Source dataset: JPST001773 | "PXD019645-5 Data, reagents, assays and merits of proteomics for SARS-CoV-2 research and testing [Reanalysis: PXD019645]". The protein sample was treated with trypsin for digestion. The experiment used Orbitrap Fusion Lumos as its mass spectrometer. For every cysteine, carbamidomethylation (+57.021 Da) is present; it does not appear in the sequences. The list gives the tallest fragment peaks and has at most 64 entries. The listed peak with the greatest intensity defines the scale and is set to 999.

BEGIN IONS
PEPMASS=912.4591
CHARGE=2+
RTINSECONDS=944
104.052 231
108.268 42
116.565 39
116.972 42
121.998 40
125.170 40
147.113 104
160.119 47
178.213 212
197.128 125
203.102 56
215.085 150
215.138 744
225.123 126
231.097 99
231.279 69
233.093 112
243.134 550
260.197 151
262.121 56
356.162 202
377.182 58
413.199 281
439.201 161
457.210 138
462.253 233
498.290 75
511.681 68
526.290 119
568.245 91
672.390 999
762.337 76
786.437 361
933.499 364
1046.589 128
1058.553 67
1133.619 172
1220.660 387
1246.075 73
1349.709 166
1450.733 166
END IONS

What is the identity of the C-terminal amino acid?
K = lysine.

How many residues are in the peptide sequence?
The peptide is 16 residues long.

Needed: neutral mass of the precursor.
The calculation (m/z − 1.00728) × 2 returns 1822.904 Da.

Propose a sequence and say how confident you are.
ELMTESSLFNPLSDIK
Confidence in the match: 99%
Also possible: none found

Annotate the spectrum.
y1 = 147.11, y2 = 260.20, y4 = 462.25, y6 = 672.39, y7 = 786.44, y8 = 933.50, y9 = 1046.59, y10 = 1133.62, y11 = 1220.66, y12 = 1349.71, y13 = 1450.73, b2 = 243.13, b2-H2O = 225.12, b3-H2O = 356.16, b4-H2O = 457.21, a2 = 215.14, TE-CO internal = 203.10, MT-H2O internal = 215.09, TE internal = 231.10, MT internal = 233.09, PLSDI internal = 526.29, imm(M) = 104.05

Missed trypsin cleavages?
Zero.